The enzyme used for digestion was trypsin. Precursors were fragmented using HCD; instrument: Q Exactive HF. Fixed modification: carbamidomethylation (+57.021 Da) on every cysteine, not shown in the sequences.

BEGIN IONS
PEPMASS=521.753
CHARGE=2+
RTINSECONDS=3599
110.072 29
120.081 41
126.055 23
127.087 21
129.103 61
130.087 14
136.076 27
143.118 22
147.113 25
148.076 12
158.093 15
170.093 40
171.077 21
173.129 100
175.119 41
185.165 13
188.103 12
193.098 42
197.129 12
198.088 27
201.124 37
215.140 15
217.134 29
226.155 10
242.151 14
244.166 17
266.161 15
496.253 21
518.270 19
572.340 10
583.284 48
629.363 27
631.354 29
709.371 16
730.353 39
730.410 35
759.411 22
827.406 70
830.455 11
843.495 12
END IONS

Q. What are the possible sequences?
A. {"QSPFSSFSR": 0.99}

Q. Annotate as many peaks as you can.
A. 120.081: F immonium; 158.093: y1-NH3; 175.119: y1; 188.103: a2; 198.088: b2-H2O; 496.253: y4; 583.284: y5; 730.353: y6; 827.406: y7
Further peaks fit a co-eluting peptide: SLLTGPSQLK (2+, m/z 522.31): 147.113: y1; 201.124: b2; 572.340: y5; 629.363: y6; 730.410: y7; 843.495: y8